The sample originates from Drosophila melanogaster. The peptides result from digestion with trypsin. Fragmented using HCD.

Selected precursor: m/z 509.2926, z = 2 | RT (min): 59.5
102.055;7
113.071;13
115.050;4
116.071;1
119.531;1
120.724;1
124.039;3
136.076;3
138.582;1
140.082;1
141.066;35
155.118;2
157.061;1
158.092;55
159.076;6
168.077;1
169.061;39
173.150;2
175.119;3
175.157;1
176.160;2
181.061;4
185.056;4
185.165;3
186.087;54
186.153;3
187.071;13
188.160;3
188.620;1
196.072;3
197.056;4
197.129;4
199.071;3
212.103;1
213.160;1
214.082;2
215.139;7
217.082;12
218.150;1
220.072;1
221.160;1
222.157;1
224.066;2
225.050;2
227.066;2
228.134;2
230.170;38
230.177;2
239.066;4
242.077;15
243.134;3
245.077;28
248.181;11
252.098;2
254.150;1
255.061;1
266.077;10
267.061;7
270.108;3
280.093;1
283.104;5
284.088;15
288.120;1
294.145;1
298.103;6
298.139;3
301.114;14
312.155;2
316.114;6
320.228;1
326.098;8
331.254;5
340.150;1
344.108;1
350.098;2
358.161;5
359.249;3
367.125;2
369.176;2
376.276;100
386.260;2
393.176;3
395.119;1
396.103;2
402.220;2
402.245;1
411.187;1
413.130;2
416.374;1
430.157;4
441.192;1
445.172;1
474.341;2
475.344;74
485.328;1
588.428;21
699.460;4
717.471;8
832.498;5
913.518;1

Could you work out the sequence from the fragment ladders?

Neutral mass 1016.571 Da (precursor m/z 509.2926, 2+).

The y series is read from the C-terminus and starts from water plus a proton (19.018):
y1 376.276: +357.258 = K(+229.16)
y2 475.344: +99.068 = V
y3 588.428: +113.084 = L/I
y4 717.471: +129.043 = E
y5 832.498: +115.027 = D
From the final y ion to the full peptide (MH+): 185.08 = a gap (could be A + N, or G + Q, in either order)

b series, reading in from the N-terminus, initial value a proton (1.007):
b2 186.087: +185.080 = a gap (could be A + N, or G + Q, in either order)
b3 301.114: +115.027 = D
b4 430.157: +129.043 = E
Subtracting water and the last b ion from MH+: 569.41 = a gap (residues unknown)

That gives <gap 185.080>DELVK(tmt); these steps do not settle the rest. I and L are not distinguished.

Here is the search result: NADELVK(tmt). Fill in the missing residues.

The gap of 185.080 is NA, calculated 185.080.
Total: 1016.571 Da calculated, 1016.571 Da from the precursor.

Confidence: good
Ion assignments: y1 376.276, y2 475.344, y3 588.428, y4 717.471, y5 832.498, b2 186.087, b3 301.114, b4 430.157, y1-NH3 359.249, y4-H2O 699.460, b2-H2O 168.077, b2-NH3 169.061, b3-H2O 283.104, b3-NH3 284.088, b4-NH3 413.130, a2 158.092, internal AD-CO 159.076, internal LV-CO 185.165, internal AD 187.071, internal LV 213.160, internal EL-CO 215.139, internal DE-CO 217.082, internal DE-H2O 227.066, internal EL 243.134, internal DE 245.077, internal ADE-H2O 298.103, internal ADE 316.114, internal DEL-H2O 340.150, internal DEL 358.161, immonium E 102.055, whole tag 230.170